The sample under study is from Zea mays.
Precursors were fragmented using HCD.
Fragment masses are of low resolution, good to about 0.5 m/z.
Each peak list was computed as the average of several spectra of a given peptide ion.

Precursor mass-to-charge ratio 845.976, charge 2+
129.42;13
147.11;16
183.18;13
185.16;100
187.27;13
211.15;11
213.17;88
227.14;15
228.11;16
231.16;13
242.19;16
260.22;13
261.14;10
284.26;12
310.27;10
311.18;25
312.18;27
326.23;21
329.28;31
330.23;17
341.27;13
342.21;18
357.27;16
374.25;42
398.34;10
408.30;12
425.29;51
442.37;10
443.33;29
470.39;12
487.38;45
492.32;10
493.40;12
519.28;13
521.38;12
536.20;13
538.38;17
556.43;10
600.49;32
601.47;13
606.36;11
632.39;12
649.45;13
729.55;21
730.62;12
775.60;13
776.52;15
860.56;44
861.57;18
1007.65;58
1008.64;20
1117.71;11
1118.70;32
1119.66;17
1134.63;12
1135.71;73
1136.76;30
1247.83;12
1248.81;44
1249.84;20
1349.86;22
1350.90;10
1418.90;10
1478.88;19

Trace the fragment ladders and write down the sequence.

A precursor at m/z 845.976 with charge 2+ means a neutral mass of 1689.937 Da.

y ladder, starting at 19.018 for water plus a proton, read from the C-terminus:
y1 147.11: +128.09 = K/Q
y2 260.22: +113.11 = L/I
y3 374.25: +114.03 = N
y4 487.38: +113.13 = L/I
y5 600.49: +113.11 = L/I
y6 729.55: +129.06 = E
y7 860.56: +131.01 = M
y8 1007.65: +147.09 = F
y9 1135.71: +128.06 = K/Q
y10 1248.81: +113.10 = L/I
y11 1349.86: +101.05 = T
y12 1478.88: +129.02 = E
Step from the last y ion to MH+: 212.06 = possibly D + P, or L/I + V (order not shown)

The b series is read from the N-terminus and starts from a proton (1.007):
b2 213.17: +212.16 = possibly D + P, or L/I + V (order not shown)
b3 342.21: +129.04 = E
b4 443.33: +101.12 = T
b5 556.43: +113.10 = L/I

Result: [gap 212.16]ETL(K/Q)FMELLNL(K/Q), incomplete where a mass is shown. Mass does not tell L from I, so L stands for either.

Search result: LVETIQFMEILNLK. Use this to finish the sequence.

212.16 = LV (calculated 212.152)
Total: 1689.938 Da calculated, 1689.937 Da from the precursor.

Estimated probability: 99%
Interpreted peaks: [(147.11, "y1"), (185.16, "a2"), (213.17, "b2"), (242.19, "y2-H2O"), (260.22, "y2"), (342.21, "b3"), (357.27, "y3-NH3"), (374.25, "y3"), (425.29, "b4-H2O"), (443.33, "b4"), (470.39, "y4-NH3"), (487.38, "y4"), (538.38, "b5-H2O"), (556.43, "b5"), (600.49, "y5"), (601.47, "y5 iso1"), (729.55, "y6"), (730.62, "y6 iso1"), (860.56, "y7"), (861.57, "y7 iso1"), (1007.65, "y8"), (1008.64, "y8 iso1"), (1117.71, "y9-H2O"), (1118.70, "y9-NH3"), (1119.66, "y9-NH3 iso1"), (1135.71, "y9"), (1136.76, "y9 iso1"), (1248.81, "y10"), (1249.84, "y10 iso1"), (1349.86, "y11"), (1350.90, "y11 iso1"), (1478.88, "y12")]